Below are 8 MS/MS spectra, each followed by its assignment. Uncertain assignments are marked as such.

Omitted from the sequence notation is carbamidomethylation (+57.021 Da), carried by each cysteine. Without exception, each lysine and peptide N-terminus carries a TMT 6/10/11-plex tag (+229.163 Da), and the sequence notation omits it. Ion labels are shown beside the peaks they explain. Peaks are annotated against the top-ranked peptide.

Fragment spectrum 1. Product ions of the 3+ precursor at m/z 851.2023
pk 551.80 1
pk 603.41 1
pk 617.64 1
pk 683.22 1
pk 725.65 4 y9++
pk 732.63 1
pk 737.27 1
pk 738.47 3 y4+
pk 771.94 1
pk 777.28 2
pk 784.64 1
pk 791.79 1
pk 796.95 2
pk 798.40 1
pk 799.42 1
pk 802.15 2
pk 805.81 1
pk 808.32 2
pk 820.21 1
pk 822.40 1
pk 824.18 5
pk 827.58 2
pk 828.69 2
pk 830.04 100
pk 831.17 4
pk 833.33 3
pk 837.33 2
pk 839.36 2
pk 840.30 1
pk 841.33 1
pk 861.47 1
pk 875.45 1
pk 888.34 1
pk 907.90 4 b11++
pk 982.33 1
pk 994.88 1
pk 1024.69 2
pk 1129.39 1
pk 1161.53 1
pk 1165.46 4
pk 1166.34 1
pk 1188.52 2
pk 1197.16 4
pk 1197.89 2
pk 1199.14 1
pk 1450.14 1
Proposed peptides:
1. GLVM(ox)VKPGSIKPHQK - weak
Neutral mass: 2550.585 Da

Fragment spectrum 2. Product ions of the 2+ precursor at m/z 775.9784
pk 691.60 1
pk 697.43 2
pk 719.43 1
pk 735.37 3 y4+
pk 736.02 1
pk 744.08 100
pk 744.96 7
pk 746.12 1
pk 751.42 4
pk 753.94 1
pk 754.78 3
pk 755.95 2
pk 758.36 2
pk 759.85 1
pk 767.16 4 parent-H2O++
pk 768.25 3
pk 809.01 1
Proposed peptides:
1. RIGYPVM(ox)IK - strong
Backbone bonds with an ion: 1 of 8
From protein: Methylcrotonoyl-CoA carboxylase subunit alpha, mitochondrial (MCCC1, Q96RQ3)
Taxon: Homo sapiens
Neutral mass: 1549.942 Da
Residues whose order the peaks leave open: R1-P5, V6-K9

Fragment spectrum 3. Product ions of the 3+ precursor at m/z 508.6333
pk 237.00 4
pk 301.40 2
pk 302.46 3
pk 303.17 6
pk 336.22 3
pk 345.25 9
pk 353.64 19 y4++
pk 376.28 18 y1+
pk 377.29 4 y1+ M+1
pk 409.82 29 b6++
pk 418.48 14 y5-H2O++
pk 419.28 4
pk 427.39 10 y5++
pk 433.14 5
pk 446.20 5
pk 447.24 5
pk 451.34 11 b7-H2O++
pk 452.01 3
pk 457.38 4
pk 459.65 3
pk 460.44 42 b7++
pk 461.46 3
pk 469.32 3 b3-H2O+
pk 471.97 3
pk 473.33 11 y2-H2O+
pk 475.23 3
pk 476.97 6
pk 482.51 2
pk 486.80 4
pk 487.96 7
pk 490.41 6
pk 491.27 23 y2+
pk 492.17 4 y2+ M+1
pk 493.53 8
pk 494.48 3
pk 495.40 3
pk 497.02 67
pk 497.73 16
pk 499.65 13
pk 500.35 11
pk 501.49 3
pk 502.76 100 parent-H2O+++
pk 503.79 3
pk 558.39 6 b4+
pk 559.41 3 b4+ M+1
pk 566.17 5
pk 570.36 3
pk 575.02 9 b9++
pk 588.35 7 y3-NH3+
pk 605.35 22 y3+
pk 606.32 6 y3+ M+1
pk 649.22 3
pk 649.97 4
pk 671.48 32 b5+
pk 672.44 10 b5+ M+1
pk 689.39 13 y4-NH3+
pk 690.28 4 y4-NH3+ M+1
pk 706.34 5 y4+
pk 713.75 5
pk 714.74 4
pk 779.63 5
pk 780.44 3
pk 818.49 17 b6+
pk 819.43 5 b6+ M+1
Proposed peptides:
1. ISGALFTNDK - very strong
Backbone bonds with an ion: 6 of 9
From protein: Structural maintenance of chromosomes flexible hinge domain-containing protein 1 (SMCHD1, A6NHR9)
Taxon: Homo sapiens
Neutral mass: 1522.878 Da
Residues whose order the peaks leave open: I1-A4

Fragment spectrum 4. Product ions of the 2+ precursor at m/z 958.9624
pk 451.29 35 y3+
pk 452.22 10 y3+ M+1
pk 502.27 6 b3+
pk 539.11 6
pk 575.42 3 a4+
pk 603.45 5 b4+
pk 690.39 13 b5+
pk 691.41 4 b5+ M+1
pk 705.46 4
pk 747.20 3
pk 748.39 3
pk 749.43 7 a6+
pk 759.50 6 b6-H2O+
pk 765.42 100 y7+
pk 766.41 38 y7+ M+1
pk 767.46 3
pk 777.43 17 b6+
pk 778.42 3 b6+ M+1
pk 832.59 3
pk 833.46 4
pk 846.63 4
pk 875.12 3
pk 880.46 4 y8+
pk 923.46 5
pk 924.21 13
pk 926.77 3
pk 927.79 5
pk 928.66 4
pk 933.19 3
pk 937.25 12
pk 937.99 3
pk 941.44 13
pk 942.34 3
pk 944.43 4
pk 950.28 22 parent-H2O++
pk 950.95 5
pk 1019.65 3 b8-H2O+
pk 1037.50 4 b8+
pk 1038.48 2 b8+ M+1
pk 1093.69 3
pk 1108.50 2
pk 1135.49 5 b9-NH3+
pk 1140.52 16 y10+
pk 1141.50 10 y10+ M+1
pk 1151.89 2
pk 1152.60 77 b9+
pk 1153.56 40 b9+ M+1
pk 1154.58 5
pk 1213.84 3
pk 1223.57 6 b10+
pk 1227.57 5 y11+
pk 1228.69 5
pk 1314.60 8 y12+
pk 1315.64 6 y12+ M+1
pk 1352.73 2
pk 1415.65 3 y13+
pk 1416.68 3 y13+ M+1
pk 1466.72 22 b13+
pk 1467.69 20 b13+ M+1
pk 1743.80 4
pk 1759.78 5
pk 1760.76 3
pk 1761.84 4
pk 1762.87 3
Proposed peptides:
1. GTNTSSPYDAGADYLR - very strong
Backbone bonds with an ion: 8 of 15
From protein: Zinc finger protein 280C (ZNF280C, Q8ND82)
Taxon: Homo sapiens
Neutral mass: 1915.910 Da
Residues whose order the peaks leave open: G1-N3, P7-Y8, G11-D13, Y14-R16

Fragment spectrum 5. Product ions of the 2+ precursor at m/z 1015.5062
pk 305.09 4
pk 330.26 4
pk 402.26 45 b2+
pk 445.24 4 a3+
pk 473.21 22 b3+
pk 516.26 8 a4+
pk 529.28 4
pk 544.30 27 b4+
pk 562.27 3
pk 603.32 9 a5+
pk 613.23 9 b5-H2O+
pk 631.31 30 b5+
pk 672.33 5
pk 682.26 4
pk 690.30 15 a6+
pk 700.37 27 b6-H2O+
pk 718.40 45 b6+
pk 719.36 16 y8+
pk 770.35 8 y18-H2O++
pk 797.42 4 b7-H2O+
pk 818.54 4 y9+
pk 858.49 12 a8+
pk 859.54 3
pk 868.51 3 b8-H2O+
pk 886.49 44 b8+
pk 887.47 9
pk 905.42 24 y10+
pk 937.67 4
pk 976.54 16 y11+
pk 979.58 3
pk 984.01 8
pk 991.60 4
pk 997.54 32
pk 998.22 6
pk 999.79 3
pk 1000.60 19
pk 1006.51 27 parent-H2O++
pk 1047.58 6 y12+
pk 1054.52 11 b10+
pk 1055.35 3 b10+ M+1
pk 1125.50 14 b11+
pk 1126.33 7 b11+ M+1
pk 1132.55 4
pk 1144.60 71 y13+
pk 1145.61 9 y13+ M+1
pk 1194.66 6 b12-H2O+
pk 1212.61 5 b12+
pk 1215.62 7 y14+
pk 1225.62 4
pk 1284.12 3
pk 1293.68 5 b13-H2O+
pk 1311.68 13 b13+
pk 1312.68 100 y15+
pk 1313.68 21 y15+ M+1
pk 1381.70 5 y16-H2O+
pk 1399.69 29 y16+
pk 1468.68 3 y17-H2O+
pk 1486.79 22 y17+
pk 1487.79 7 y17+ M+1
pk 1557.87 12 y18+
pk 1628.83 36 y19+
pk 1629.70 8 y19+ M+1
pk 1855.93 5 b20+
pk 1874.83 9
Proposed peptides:
1. GDAASSPAPAASVGSSQGGAR - very strong
Backbone bonds with an ion: 13 of 20
From protein: Chromosome transmission fidelity protein 18 homolog (CHTF18, Q8WVB6)
Taxon: Homo sapiens
Neutral mass: 2028.998 Da
Residues whose order the peaks leave open: G1-D2, G14-A20

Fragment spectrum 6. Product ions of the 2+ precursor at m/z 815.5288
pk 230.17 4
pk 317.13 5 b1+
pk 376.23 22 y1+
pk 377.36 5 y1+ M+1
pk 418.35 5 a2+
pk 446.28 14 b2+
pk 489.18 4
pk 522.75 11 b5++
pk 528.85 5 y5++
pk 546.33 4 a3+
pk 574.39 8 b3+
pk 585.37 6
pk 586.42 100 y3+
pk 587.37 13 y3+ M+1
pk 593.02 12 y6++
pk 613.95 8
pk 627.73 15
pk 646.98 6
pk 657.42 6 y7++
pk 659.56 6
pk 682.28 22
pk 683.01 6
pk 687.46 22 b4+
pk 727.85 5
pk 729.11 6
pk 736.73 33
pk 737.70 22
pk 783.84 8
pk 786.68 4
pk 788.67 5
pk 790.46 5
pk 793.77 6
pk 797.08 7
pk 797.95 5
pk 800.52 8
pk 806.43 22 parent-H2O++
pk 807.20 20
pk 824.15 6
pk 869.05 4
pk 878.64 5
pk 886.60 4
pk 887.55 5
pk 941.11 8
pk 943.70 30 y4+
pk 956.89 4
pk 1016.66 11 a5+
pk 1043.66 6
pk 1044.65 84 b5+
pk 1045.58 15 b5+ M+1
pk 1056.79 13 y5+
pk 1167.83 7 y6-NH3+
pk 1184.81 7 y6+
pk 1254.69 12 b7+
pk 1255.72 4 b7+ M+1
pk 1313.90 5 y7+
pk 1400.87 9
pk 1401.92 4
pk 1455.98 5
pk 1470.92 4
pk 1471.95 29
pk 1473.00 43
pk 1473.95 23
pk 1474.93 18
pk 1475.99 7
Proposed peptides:
1. SEQLKPLK - very strong
Backbone bonds with an ion: 6 of 7
From protein: Ephrin type-A receptor 2 (EPHA2, P29317)
Taxon: Homo sapiens
Neutral mass: 1629.043 Da
Residues whose order the peaks leave open: P6-L7

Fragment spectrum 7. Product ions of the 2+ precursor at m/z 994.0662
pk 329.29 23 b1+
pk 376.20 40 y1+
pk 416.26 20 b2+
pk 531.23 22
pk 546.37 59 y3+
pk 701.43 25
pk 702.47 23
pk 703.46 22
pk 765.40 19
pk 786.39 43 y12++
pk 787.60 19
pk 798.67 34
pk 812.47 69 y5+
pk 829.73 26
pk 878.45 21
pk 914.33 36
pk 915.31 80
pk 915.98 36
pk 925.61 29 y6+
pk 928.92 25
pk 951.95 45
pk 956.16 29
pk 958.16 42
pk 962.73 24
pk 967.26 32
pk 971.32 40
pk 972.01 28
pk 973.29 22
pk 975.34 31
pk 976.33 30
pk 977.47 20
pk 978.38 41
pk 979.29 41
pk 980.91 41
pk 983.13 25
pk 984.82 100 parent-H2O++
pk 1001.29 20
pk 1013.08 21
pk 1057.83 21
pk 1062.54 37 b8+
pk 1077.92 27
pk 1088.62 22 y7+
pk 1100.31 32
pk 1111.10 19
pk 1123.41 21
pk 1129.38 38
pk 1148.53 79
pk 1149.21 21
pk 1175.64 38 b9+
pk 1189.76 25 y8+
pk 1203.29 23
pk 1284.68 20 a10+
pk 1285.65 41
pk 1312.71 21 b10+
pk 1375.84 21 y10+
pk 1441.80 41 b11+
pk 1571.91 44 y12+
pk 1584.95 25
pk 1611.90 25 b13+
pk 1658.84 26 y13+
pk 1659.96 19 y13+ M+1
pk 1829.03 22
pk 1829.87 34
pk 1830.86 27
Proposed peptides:
1. VSPVGETYIHEGLK - very strong
Backbone bonds with an ion: 10 of 13
From protein: Anthrax toxin receptor 2 (ANTXR2, P58335)
Taxon: Homo sapiens
Neutral mass: 1986.118 Da
Residues whose order the peaks leave open: P3-V4, G5-E6, G12-L13

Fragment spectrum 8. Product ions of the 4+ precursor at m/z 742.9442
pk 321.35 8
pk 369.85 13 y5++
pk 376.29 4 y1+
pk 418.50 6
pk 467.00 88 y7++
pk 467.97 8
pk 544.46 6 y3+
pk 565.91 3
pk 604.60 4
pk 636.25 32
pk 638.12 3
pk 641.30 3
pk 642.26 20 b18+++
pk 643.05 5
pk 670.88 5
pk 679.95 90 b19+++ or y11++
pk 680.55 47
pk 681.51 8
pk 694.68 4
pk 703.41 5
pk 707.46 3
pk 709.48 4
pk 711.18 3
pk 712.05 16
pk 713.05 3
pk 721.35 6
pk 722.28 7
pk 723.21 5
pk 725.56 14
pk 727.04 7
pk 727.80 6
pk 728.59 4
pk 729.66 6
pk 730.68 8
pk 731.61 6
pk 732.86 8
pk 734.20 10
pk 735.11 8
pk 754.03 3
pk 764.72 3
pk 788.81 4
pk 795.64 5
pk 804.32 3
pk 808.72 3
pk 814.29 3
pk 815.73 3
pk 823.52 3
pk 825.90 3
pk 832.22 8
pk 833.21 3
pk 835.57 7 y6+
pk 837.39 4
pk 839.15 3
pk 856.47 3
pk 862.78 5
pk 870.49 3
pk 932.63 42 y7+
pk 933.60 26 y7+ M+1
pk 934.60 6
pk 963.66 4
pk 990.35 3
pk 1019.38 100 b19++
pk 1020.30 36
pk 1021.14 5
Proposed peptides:
1. GALAHPGRPPPTSAALSLLPPPPPAK - very strong
Backbone bonds with an ion: 6 of 25
From protein: Isoform 3 of Protein Wiz (WIZ, O95785-3)
Taxon: Homo sapiens
Neutral mass: 2967.748 Da
Residues whose order the peaks leave open: G1-L18, P24-A25

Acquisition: The sample is from Homo sapiens. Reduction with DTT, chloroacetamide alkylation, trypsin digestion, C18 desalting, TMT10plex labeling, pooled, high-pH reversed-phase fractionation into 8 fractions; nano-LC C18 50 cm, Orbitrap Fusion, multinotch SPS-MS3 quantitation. Protease for the digest: trypsin. MS instrument: Orbitrap Fusion | fragmentation: CID. Low-resolution MS/MS; allow 0.5 m/z on fragment masses.